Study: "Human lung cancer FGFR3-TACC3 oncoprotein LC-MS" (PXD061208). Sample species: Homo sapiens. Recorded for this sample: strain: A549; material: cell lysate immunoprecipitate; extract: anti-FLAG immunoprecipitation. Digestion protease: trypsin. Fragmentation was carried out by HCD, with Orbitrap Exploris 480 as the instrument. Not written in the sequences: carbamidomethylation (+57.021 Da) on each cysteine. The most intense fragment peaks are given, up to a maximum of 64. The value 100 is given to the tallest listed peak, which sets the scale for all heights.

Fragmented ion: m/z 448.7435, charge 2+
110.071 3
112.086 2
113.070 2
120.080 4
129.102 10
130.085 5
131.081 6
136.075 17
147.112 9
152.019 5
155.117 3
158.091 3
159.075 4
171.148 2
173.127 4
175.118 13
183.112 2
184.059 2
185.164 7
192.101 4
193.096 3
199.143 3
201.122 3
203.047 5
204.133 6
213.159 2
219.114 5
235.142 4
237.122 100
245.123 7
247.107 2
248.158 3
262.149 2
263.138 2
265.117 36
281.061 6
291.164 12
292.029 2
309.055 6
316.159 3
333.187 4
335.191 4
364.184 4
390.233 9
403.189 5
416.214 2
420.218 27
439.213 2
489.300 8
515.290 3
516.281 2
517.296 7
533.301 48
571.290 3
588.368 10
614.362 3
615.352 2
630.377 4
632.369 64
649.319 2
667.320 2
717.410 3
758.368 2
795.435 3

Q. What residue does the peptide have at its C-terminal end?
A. That is arginine (R).

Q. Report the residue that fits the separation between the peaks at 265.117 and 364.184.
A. For a gap of 99.067, the match is valine (V), with residue mass 99.068.

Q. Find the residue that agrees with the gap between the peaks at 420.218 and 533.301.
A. Gap of 113.083 observed, consistent with residue mass 113.084 for leucine or isoleucine (L/I).

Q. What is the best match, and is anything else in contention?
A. TYVISASR
ID confidence: 0.99

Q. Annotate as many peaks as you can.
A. 112.086 (imm R-NH3), 131.081 (internal SA-CO), 136.075 (imm Y), 158.091 (y1-NH3), 159.075 (internal SA), 173.127 (internal IS-CO), 175.118 (y1), 183.112 (internal IS-H2O), 185.164 (internal VI-CO), 201.122 (internal IS), 213.159 (internal VI), 235.142 (internal YV-CO), 237.122 (a2), 245.123 (y2-NH3), 247.107 (b2-H2O), 262.149 (y2), 263.138 (internal YV), 265.117 (b2), 316.159 (y3-NH3), 333.187 (y3), 364.184 (b3), 403.189 (y4-NH3), 420.218 (y4), 515.290 (y5-H2O), 533.301 (y5), 614.362 (y6-H2O), 632.369 (y6), 795.435 (y7)

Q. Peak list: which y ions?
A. y1, y2, y3, y4, y5, y6 and y7.

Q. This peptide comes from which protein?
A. Kinesin-like protein KIF14 (KIF14, Q15058), residues 66 to 73.

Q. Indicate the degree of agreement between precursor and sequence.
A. m/z calculated: 448.7454. Resulting error: -4.3 ppm.

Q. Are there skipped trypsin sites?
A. Zero.